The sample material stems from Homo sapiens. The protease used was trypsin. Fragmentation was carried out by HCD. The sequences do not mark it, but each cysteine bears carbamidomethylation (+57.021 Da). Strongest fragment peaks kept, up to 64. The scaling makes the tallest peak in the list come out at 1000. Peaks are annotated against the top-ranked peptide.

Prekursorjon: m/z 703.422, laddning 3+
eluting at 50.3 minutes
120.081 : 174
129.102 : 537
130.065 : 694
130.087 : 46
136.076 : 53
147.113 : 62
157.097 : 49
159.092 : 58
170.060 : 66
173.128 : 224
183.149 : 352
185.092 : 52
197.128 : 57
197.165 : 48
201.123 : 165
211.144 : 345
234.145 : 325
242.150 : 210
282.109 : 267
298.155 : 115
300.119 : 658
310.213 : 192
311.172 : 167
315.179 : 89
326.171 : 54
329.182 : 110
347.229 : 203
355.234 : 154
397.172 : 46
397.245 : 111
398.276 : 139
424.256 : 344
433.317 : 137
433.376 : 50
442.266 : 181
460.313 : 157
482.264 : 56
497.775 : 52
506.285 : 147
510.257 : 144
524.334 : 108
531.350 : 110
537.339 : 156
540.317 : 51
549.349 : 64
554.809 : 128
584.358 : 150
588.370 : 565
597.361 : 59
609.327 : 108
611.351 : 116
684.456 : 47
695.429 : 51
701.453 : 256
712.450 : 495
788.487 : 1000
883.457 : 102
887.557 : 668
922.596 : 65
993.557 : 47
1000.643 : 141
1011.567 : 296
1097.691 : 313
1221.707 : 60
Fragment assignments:
788.487	y8
887.557	y9
300.119	int. PSD
588.370	y6
129.102	y1-H2O
712.450	b6
183.149	int. IP-CO
211.144	int. IP
234.145	y2
1097.691	y11
1011.567	b9
282.109	int. PSD-H2O
701.453	y7
173.128	int. SI-CO
242.150	int. IGA
347.229	y3
310.213	int. PLV
201.123	int. SI
460.313	y4
355.234	int. IGAL
506.285	b9++
510.257	int. PSDPL
1000.643	y10
398.276	int. KVGI
554.809	b10++
611.351	b11++
298.155	b2-NH3
397.245	int. PLVS
329.182	int. SIGA
531.350	y5
609.327	int. PSDPLV
524.334	b4-H2O
315.179	b2
549.349	y11++
147.113	y1
1221.707	b11
159.092	W immonium
326.171	int. DPL
497.775	b9-NH3++
185.092	int. PS
695.429	b6-NH3
157.097	int. VG
684.456	a6
993.557	b9-H2O
130.087	y1-NH3
397.172	int. PSDP
Sequence: KWKVGIPSDPLVSIGALISK
ID confidence: 99%
Next best: -
Modified residues: none | Monoisotopic mass: 2107.2405 Da | Backbone bonds with an ion: 13 of 19 | Protein: 2-aminomuconic semialdehyde dehydrogenase (ALDH8A1, Q9H2A2) | Location: 313-332